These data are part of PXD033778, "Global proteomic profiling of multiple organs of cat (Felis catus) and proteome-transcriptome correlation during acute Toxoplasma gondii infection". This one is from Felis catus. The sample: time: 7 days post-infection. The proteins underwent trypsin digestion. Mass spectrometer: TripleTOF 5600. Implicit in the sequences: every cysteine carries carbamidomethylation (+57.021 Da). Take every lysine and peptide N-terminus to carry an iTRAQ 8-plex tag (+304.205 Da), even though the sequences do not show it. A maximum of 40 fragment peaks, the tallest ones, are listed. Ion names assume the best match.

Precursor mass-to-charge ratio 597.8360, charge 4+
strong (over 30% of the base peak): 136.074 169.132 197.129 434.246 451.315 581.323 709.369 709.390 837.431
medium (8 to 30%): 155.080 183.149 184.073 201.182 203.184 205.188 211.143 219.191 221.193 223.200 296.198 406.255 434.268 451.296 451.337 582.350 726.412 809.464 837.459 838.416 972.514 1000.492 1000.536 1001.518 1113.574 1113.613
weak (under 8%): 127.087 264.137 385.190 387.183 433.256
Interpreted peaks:
mz,ion
451.315,y_1 +K
582.350,y_2 +M
434.246,b_1 +E
581.323,b_2 +F
709.390,b_3 +Q
837.431,b_4 +Q
1000.492,b_5 +Y
1113.574,b_6 +L
406.255,a_1
136.074,immonium Y
First choice: EFQQYLPVVMGPLMK
Probability: 99%
Formula: C97[13C]14H178N24[15N]2O27S2
Theoretical neutral mass: 2387.3207 Da
Explained intensity: 45%
Backbone bonds with an ion: 8 of 14
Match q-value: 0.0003
Source protein: Importin N-terminal domain-containing protein (IPO5, A0ABI7YHW3)
Position in protein: 636-650
Protein's organism: Felis catus